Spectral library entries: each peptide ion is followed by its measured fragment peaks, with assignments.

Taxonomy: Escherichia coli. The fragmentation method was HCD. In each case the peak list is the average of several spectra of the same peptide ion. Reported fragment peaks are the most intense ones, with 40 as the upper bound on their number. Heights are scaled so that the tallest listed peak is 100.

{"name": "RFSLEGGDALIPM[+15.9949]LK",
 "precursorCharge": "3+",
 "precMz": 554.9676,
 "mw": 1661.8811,
 "mz": [1046.531, 1018.532, 933.440, 862.404, 747.377, 744.461, 730.452, 690.351, 633.334, 617.370, 615.418, 605.335, 529.205, 504.285, 502.336, 501.208, 476.299, 440.285, 389.251, 260.196, 245.096, 230.077, 227.175, 215.138, 199.180, 197.128, 185.165, 183.076, 181.096, 175.119, 171.112, 147.113, 136.076, 130.086, 129.102, 129.066, 120.081, 110.071, 102.055, 101.071],
 "intensity": [25, 10, 40, 53, 7, 13, 10, 6, 18, 26, 13, 8, 35, 100, 15, 7, 7, 36, 11, 7, 16, 8, 7, 7, 14, 7, 8, 20, 6, 20, 6, 11, 20, 8, 23, 6, 38, 11, 9, 10],
 "ion": ["b10", "a10", "b9", "b8", "b7", "", "y6", "b6", "b5", "y5", "", "a5", "", "", "", "", "", "y4-CH4SO", "", "y2", "int(PM[+15.9949])", "int(GGD)", "int(LI)", "", "int(LI-CO)", "", "", "", "", "", "", "y1", "", "y1-NH3", "y1-H2O", "", "immonium F", "", "immonium E", ""]}
Confidence: almost certain, 99%

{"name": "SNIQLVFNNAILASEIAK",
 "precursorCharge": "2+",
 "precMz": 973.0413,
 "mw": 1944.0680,
 "mz": [1502.864, 1389.780, 1290.711, 1273.684, 1143.641, 1029.597, 915.555, 844.517, 731.433, 655.381, 638.354, 618.348, 556.312, 547.312, 539.285, 538.301, 528.316, 511.290, 460.279, 443.226, 426.199, 425.215, 355.236, 341.220, 332.194, 331.235, 315.168, 287.173, 270.146, 228.135, 218.151, 215.140, 214.156, 211.145, 202.083, 200.140, 183.150, 175.120, 147.113, 136.076],
 "intensity": [29, 55, 96, 8, 36, 18, 14, 18, 39, 12, 22, 30, 35, 28, 27, 10, 9, 8, 8, 34, 16, 8, 10, 13, 14, 9, 50, 10, 15, 8, 16, 9, 9, 8, 100, 8, 10, 9, 14, 13],
 "ion": ["y14", "y13", "y12", "y12-NH3", "y11", "y10", "y9", "y8", "y7", "b6", "b6-NH3", "y6", "b5", "y5", "b5-NH3", "b5-H2O", "a5", "", "y4", "b4", "b4-NH3", "b4-H2O", "int(IQL)", "int(QLV)", "", "y3", "b3", "a3", "", "int(NI)", "y2", "", "", "", "b2", "y2-H2O", "", "", "y1", ""]}
Confidence: almost certain, 99%

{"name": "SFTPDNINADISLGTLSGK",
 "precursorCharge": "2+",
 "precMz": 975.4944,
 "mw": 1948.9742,
 "mz": [1175.630, 1141.588, 1061.587, 990.552, 875.523, 762.435, 675.405, 562.321, 505.299, 440.215, 412.220, 404.252, 336.156, 327.130, 298.177, 291.167, 280.166, 254.150, 244.093, 235.108, 216.098, 215.139, 213.087, 207.113, 204.135, 200.140, 197.128, 186.088, 185.092, 183.113, 175.119, 171.113, 169.134, 147.113, 136.076, 130.086, 129.102, 120.081, 110.071, 101.071],
 "intensity": [28, 23, 17, 18, 18, 42, 23, 47, 17, 23, 25, 26, 15, 91, 22, 52, 15, 13, 29, 60, 17, 21, 37, 100, 28, 16, 23, 18, 14, 14, 51, 14, 21, 36, 37, 19, 37, 43, 39, 14],
 "ion": ["y12", "", "y11", "y10", "y9", "y8", "y7", "y6", "y5", "int(PDNI)", "", "y4", "b3", "int(PDN)", "", "y3", "", "", "", "b2", "", "int(TL)", "int(PD)", "a2", "y2", "", "int(TL-H2O)", "int(NA)", "int(PD-CO)", "", "", "int(LG)", "", "y1", "", "y1-NH3", "y1-H2O", "immonium F", "", ""]}
Confidence: almost certain, 99%